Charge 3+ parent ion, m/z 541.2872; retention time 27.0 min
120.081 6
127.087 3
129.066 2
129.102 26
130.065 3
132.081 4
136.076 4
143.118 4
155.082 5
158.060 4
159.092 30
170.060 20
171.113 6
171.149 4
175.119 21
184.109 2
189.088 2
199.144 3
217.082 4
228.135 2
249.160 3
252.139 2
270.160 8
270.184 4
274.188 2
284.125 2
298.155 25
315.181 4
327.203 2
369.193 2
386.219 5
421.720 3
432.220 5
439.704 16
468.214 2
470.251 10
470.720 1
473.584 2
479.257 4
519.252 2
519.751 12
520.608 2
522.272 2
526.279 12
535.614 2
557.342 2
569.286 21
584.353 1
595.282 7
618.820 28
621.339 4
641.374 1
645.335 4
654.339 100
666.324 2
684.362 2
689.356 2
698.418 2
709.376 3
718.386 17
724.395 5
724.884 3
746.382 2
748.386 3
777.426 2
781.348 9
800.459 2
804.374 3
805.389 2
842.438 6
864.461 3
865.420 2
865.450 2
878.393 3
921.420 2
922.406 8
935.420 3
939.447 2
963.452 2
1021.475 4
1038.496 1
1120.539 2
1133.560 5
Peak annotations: 175.119 (y1 +R), 252.139 (y4^2 +RGD), 1038.496 (y9), 519.751 (y9^2), 569.286 (y10^2 +V), 618.820 (y11^2 +V), 654.339 (y12^2 +A), 718.386 (y13^2 +K), 479.257 (y13^3), 315.181 (b2 +WK), 386.219 (b3 +A), 584.353 (b5 +VV), 921.420 (y8-18), 922.406 (y8-17), 1021.475 (y9-17), 1120.539 (y10-17), 645.335 (y12-18^2), 709.376 (y13-18^2), 298.155 (b2-17), 369.193 (b3-17), 535.614 (parent-17^3), 143.118 (AV-28 internal), 171.113 (AV internal), 171.149 (VV-28 internal), 199.144 (VV internal), 136.076 (immonium Y), 159.092 (immonium W)
Best match: WKAVVVGSYERGDR 0.99
PTMs: none | Theoretical neutral mass: 1620.8372 Da | Error: +1.6 ppm | Bonds covered: 7 of 13 | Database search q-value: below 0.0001 | Protein: Transcriptional regulator (DNA-binding protein) (FRAAL5240, Q0RF75) | Protein's organism: Frankia alni
Probably co-isolated: FGPGEYGAER [z=2] - 432.220 (y4), 595.282 (y5), 781.348 (y7), 935.420 (y9)

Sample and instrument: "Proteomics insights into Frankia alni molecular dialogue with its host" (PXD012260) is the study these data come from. Organism of origin: Frankia alni ACN14a. Conditions of this sample: strain: ACN14a. The enzyme used for digestion was trypsin. The data come from Q Exactive.